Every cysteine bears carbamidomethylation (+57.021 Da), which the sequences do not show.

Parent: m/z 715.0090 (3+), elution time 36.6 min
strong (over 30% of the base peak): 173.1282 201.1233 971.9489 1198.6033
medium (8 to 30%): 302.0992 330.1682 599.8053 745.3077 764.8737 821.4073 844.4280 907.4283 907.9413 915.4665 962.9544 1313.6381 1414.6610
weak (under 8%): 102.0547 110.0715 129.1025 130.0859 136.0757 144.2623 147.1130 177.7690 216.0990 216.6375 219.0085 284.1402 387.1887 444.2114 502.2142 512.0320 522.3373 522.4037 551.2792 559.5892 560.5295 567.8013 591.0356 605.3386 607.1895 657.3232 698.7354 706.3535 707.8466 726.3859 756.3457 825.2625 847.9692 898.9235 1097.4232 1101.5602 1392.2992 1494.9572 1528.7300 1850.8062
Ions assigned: 147.1130 = y1+; 844.4280 = y7+; 915.4665 = y8+; 1101.5602 = y9+; 551.2792 = y9++; 1198.6033 = y10+; 599.8053 = y10++; 1313.6381 = y11+; 657.3232 = y11++; 1414.6610 = y12+; 707.8466 = y12++; 1528.7300 = y13+; 764.8737 = y13++; 821.4073 = y14++; 907.4283 = y16++; 971.9489 = y17++; 201.1233 = b2+; 330.1682 = b3+; 387.1887 = b4+; 502.2142 = b5+; 129.1025 = y1-H2O+; 130.0859 = y1-NH3+; 756.3457 = y13-NH3++; 898.9235 = y16-NH3++; 962.9544 = y17-H2O++; 173.1282 = a2+; 216.0990 = int NT; 284.1402 = int PW; 302.0992 = int EGD; 444.2114 = int DINT; 102.0547 = imm(E); 136.0757 = imm(Y)
Peptide: TVEGDINTDPWAGYRYTGK
Confidence in the match: very strong
Could also be: none in contention
Calculated mass: 2142.0018 Da | Precursor error: +1.6 ppm | Matched intensity: 81% | Precursor neutral mass: 2142.005 Da | Order not fixed by the main ion series: T1-V2, G13-G18

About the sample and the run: This one is from Homo sapiens. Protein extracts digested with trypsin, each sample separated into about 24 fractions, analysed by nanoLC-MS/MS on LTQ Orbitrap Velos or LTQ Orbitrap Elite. Which fragmentation method? HCD.